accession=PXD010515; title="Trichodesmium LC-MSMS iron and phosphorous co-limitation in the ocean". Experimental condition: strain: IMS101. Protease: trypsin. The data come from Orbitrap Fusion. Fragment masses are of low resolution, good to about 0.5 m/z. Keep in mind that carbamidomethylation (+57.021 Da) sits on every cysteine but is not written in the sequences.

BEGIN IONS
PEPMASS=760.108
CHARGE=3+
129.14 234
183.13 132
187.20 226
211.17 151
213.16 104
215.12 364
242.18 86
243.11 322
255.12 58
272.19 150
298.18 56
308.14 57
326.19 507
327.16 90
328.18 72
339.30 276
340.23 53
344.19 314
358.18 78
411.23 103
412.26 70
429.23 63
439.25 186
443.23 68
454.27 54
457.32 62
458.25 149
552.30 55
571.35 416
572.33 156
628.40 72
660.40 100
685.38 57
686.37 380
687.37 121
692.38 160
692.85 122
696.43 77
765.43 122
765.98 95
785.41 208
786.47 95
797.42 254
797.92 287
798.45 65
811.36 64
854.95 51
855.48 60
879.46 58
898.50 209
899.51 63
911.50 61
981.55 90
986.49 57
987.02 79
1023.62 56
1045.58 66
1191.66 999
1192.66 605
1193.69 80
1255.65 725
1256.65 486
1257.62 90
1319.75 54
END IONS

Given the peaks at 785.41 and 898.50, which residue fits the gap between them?
They sit 113.09 apart, and that matches leucine or isoleucine (L/I) (residue mass 113.08).

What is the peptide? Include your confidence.
LETILDPLKPLM(+15.99)LVDISVPR
Confidence: 0.99

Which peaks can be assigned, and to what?
215.12 [a2], 243.11 [b2], 255.12 [y2-NH3], 272.19 [y2], 326.19 [b3-H2O], 344.19 [b3], 429.23 [a4], 439.25 [b4-H2O], 457.32 [b4], 458.25 [y4], 571.35 [y5], 572.33 [y5 13C], 628.40 [y11++], 685.38 [b6], 686.37 [y6], 687.37 [y6 13C], 692.38 [y12++], 765.43 [b7-NH3], 785.41 [y7], 786.47 [y7 13C], 797.92 [y14++], 855.48 [y15++], 898.50 [y8], 899.51 [y8 13C], 1023.62 [b9], 1045.58 [y9], 1255.65 [y11], 1256.65 [y11 13C]